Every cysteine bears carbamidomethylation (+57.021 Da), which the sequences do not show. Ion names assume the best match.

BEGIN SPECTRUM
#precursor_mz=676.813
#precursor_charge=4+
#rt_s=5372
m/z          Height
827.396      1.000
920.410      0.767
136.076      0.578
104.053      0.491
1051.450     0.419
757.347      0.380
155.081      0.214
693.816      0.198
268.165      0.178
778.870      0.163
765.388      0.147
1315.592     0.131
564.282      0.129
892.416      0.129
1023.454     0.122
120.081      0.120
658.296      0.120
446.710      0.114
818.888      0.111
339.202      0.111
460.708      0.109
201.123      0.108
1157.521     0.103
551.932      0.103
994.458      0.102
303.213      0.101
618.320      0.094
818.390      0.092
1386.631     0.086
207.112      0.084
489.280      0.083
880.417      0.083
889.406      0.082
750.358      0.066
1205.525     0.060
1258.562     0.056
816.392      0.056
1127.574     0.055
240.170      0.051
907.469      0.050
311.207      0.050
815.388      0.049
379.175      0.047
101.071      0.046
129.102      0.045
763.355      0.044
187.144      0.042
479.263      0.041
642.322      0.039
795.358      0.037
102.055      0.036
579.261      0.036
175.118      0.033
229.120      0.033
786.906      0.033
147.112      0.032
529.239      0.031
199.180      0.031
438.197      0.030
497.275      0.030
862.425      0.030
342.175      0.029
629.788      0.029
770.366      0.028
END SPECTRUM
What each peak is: 101.071 immonium Q; 102.055 immonium E; 104.053 immonium M; 120.081 immonium F; 129.102 y1-H2O; 136.076 immonium Y; 147.112 y1; 155.081 internal PG; 201.123 a2; 229.120 b2; 268.165 internal PGL; 303.213 y2; 339.202 internal PGLA; 379.175 b6++; 460.708 b7++; 489.280 y4; 497.275 internal PGLAGT; 529.239 internal DREQ; 551.932 y15+++; 579.261 y9++; 618.320 y5; 629.788 y10++; 658.296 y11++; 693.816 y12++; 750.358 y13++; 757.347 b6; 765.388 y6; 778.870 y14++; 818.390 y15-H2O++; 818.888 y15-NH3++; 827.396 y15++; 880.417 y7; 892.416 a7; 920.410 b7; 994.458 y8; 1023.454 a8; 1051.450 b8; 1157.521 y9; 1205.525 b10; 1258.562 y10; 1315.592 y11; 1386.631 y12
Call: DLDREQYMPGLAGTYNDFEADRK
Posterior probability: 99%
Modifications: none | Formula: C116H174N32O41S | Matched intensity: 86% | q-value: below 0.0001 | Residues the ladder does not order: D1-L2, D3-Q6, A20-D21

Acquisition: For digestion, trypsin was used. Recorded with HCD fragmentation (instrument: Orbitrap Exploris 480).